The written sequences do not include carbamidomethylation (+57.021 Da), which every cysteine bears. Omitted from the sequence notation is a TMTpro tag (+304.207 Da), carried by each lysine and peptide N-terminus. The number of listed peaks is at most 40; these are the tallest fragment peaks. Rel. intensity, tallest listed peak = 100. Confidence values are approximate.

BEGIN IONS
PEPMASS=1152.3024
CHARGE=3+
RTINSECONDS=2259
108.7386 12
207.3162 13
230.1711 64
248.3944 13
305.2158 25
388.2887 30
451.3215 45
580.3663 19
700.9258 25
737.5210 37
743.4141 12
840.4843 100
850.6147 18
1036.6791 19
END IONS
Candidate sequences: {"KLGEMWNNTAADDKQPYEK": "fairly confident"}
Mods: only the fixed ones; Theoretical neutral mass: 3453.8709 Da; Precursor mass error: +4.2 ppm; Bond coverage: 7 of 18; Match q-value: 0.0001; Protein match: High mobility group protein B1 (Hmgb1, P63158); Location: 128-146; Species: Mus musculus; Neutral mass: 3453.885 Da
Peak assignments: 451.3215 is y1, 580.3663 is y2, 840.4843 is y4, 700.9258 is y6 2+, 737.5210 is b1, 850.6147 is b2, 1036.6791 is b4, 305.2158 is intact tag

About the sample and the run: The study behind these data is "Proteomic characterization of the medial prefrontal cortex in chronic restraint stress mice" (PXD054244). This one is from Mus musculus. Experimental condition: material: medial prefrontal cortex. Enzymatic digestion was performed using trypsin. Data acquired on Orbitrap Fusion Lumos.